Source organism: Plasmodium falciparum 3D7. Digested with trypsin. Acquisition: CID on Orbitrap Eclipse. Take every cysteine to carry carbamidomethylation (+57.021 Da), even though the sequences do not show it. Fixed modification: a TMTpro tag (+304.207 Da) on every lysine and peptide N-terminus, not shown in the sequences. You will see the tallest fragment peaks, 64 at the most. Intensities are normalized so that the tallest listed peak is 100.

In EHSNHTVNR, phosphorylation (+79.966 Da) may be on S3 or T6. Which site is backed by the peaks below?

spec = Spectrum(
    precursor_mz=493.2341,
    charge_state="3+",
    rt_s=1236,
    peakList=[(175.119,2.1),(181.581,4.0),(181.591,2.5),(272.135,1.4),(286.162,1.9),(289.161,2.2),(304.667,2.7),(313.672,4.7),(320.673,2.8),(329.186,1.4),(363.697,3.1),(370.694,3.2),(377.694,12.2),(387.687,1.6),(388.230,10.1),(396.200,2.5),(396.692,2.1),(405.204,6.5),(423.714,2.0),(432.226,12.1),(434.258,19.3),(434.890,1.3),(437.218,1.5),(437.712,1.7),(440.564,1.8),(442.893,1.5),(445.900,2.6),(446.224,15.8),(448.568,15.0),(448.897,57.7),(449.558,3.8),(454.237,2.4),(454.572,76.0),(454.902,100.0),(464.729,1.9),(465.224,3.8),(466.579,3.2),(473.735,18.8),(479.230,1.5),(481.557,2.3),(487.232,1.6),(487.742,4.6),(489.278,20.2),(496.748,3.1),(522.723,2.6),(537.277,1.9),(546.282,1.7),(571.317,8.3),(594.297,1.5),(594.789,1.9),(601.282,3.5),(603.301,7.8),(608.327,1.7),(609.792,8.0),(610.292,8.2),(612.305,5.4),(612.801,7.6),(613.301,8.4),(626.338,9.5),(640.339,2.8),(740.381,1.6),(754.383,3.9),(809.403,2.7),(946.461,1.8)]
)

The site is S3: EHS[Phospho]NHTVNR. With the modification on S3 there is a fit to y5 2+ at 313.672, y4 at 489.278 and y5 at 626.338; with it on T6 there is not.

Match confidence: 99%
Fragment matches: 175.119 is y1 | 272.135 is y2-NH3 | 286.162 is b2 2+ | 289.161 is y2 | 304.667 is y5-H2O 2+ | 313.672 is y5 2+ | 320.673 is b3-H3PO4 2+ | 370.694 is y6 2+ | 377.694 is b4-H3PO4 2+ | 388.230 is y3 | 405.204 is y7-H3PO4 2+ | 434.258 is b1 | 446.224 is b5-H3PO4 2+ | 473.735 is y8-H3PO4 2+ | 487.232 is parent-H2O 3+ | 489.278 is y4 | 496.748 is b6-H3PO4 2+ | 522.723 is y8 2+ | 546.282 is b7-H3PO4 2+ | 571.317 is b2 | 603.301 is b8-H3PO4 2+ | 608.327 is y5-H2O | 626.338 is y5 | 640.339 is b3-H3PO4 | 740.381 is y6 | 754.383 is b4-H3PO4 | 809.403 is y7-H3PO4 | 946.461 is y8-H3PO4